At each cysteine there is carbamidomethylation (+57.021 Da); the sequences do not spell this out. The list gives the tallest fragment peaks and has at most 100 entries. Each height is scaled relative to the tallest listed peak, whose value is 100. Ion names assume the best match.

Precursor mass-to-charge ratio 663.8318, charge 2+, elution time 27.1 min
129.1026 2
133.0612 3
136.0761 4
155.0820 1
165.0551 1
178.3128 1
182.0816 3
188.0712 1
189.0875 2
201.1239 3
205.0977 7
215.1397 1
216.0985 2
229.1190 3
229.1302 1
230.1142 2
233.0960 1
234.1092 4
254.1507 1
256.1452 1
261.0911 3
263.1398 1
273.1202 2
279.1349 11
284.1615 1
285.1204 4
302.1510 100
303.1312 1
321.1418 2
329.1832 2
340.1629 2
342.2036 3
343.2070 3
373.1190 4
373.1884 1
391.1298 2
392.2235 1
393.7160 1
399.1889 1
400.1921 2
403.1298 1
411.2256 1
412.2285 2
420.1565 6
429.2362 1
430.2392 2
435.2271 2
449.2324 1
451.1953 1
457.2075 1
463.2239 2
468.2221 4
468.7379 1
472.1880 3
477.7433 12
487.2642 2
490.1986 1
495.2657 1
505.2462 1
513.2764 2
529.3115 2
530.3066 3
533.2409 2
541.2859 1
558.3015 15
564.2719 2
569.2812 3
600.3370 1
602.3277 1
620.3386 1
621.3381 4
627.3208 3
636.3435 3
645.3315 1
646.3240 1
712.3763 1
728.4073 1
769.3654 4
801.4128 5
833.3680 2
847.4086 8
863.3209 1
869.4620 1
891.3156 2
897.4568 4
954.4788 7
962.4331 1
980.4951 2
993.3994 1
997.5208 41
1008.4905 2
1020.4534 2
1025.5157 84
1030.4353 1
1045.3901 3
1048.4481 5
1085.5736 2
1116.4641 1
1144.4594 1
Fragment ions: 155.08 is PG internal, 205.10 is y1, 230.11 is TQ internal, 302.15 is y2, 340.16 is PGGQ internal, 373.19 is y3, 449.23 is b9^2, 468.22 is PGGQGA internal, 468.74 is b10-H2O^2, 477.74 is b10^2, 487.26 is b4, 530.31 is a5, 558.30 is b5, 712.38 is b7, 769.37 is y8, 869.46 is a9, 897.46 is b9, 954.48 is b10, 997.52 is a11, 1008.49 is b11-NH3, 1025.52 is b11
Interpretation: RTQTAPGGQGAPW (confidence 99%)
Modifications: none | Molecular formula: C57H87N19O18 | Monoisotopic mass: 1325.6476 Da | Precursor mass error: +1.1 ppm | Share of listed intensity explained: 63% | Cleavages seen: 7 of 12 | From protein: Roundabout homolog 4 (ROBO4, Q8WZ75) | Protein positions: 285-297 | Taxon: Homo sapiens | Residues the ladder does not order: R1-T4, P6-G7, G8-Q9

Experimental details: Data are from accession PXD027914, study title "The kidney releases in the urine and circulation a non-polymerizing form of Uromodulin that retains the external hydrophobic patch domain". Source organism: Homo sapiens. Sample details: method: Orbitrap Fusion Lumos, chymotrypsin digest, EThcD. Enzyme used for proteolysis: chymotrypsin. Fragmentation was carried out by HCD.